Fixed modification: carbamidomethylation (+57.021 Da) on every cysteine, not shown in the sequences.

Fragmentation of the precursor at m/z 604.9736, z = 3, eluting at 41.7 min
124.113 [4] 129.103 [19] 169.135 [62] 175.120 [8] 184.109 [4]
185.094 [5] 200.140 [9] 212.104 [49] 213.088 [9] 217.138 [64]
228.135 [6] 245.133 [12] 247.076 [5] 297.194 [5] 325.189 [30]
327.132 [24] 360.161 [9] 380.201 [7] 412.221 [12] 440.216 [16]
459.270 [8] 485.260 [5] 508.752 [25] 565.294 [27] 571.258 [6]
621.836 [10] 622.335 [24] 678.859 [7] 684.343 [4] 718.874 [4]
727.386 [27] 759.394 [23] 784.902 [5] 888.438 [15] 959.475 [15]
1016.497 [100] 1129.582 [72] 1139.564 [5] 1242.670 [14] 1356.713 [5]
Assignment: IMDPNIIGAEHYNVAR 99%
Modified residues: none; Formula: C79H125N23O24S; Explained intensity: 86%; Backbone bonds with an ion: 12 of 15; Observed mass: 1811.899 Da; Order not shown by the fragments: I1-M2, N13-A15
Explained peaks:
124.113 [4] [n/a] 129.103 [19] [n/a] 169.135 [62] [n/a] 175.120 [8] [y1] 184.109 [4] [internal PN-CO]
185.094 [5] [internal DP-CO] 200.140 [9] [internal NI-CO] 212.104 [49] [internal PN] 213.088 [9] [internal DP] 217.138 [64] [a2]
228.135 [6] [internal NI] 245.133 [12] [b2] 247.076 [5] [internal MD] 297.194 [5] [n/a] 325.189 [30] [internal PNI]
327.132 [24] [internal DPN] 360.161 [9] [b3] 380.201 [7] [y6^2+] 412.221 [12] [n/a] 440.216 [16] [internal DPNI]
459.270 [8] [y4] 485.260 [5] [y13^3+] 508.752 [25] [y9^2+] 565.294 [27] [y10^2+] 571.258 [6] [b5]
621.836 [10] [y11^2+] 622.335 [24] [y5] 678.859 [7] [y12^2+] 684.343 [4] [b6] 718.874 [4] [y13-NH3^2+]
727.386 [27] [y13^2+] 759.394 [23] [y6] 784.902 [5] [y14^2+] 888.438 [15] [y7] 959.475 [15] [y8]
1016.497 [100] [y9] 1129.582 [72] [y10] 1139.564 [5] [n/a] 1242.670 [14] [y11] 1356.713 [5] [y12]

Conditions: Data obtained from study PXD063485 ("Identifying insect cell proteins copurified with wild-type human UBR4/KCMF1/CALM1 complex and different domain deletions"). The sample was obtained from Trichoplusia ni. Sample conditions: strain: High Five cells; material: purified recombinant human UBR4/KCMF1/CALM1 complex with copurified insect proteins; extract: HisTrap affinity and size-exclusion purification. Digestion protease: trypsin. Spectra from Orbitrap Exploris 480, fragmentation method HCD.